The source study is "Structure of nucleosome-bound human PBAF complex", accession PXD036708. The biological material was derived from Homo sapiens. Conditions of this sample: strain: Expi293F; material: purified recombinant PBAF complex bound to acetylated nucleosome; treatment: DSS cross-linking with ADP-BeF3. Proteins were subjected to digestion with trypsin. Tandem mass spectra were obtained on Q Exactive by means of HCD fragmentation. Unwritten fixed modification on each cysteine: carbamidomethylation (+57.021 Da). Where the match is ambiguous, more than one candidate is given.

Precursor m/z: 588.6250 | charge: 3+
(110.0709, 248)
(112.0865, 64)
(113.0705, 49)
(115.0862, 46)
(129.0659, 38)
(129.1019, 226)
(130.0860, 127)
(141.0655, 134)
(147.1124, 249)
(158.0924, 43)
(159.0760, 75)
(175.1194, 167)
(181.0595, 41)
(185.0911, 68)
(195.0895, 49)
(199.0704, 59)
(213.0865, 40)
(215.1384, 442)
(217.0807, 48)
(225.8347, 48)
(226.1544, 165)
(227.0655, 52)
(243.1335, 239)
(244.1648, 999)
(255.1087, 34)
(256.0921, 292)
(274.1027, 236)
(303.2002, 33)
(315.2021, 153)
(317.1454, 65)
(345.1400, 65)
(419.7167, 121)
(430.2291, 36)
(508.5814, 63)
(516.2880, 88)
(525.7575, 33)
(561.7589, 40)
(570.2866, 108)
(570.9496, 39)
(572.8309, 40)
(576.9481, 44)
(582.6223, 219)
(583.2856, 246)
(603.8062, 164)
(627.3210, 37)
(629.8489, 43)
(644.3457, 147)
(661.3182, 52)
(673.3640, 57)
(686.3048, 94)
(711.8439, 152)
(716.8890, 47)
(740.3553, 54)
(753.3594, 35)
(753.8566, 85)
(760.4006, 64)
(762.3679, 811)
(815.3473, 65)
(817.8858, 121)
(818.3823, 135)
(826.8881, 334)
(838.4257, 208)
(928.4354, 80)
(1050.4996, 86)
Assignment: EDSSSNGQAHIHVVGVK
Estimated confidence: fairly confident
Alternatives: none close
Mods: none; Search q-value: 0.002; Neutral mass: 1762.853 Da; Termini: one end was not made by the enzyme; Residues whose order the peaks leave open: E1-D2, G7-V14, G15-V16
Annotated peaks:
110.0709 → immonium H
129.1019 → y1-H2O
130.0860 → y1-NH3
147.1124 → y1
217.0807 → a2
227.0655 → b2-H2O
303.2002 → y3
572.8309 → y11(2+)
582.6223 → parent-H2O(3+)
629.8489 → y12(2+)
673.3640 → y13(2+)
716.8890 → y14(2+)
760.4006 → y15(2+)